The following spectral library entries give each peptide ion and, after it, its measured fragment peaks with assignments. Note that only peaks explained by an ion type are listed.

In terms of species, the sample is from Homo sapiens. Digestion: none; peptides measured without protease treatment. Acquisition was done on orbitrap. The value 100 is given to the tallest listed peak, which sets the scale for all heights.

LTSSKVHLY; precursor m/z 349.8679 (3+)
74.059|13 (T immonium)
84.081|8 (K-NH3 immonium)
86.097|100 (L/I immonium)
110.072|8 (H immonium)
136.076|17 (Y immonium)
161.092|13 (internal TS-CO)
182.082|11 (y1)
187.145|7 (a2)
189.087|8 (internal TS)
237.135|5 (internal VH)
251.151|6 (internal HL)
295.166|7 (y2)
373.714|3 (y6(2+))
417.230|7 (y7(2+))
432.223|6 (y3)
452.265|5 (internal SKVH)
531.292|3 (y4)
746.424|7 (y6)
934.503|9 (y8)
How sure: 99%

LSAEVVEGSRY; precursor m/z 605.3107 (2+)
86.097|79 (L/I immonium)
102.056|7 (E immonium)
136.076|20 (Y immonium)
159.077|12 (internal SA)
173.093|8 (internal AE-CO)
173.129|41 (a2)
183.113|37 (b2-H2O)
201.088|25 (internal AE)
201.124|30 (b2)
229.119|8 (internal EV)
254.150|30 (b3-H2O)
288.120|23 (internal SAE)
300.155|13 (internal AEV)
373.210|7 (a4)
383.193|7 (b4-H2O)
387.188|14 (internal SAEV)
401.204|15 (b4)
482.237|46 (y4)
500.272|7 (b5)
611.281|52 (y5)
710.348|100 (y6)
809.415|65 (y7)
938.456|10 (y8)
1009.494|36 (y9)
1010.497|36 (y9 iso1)
1096.535|8 (y10)
How sure: 99%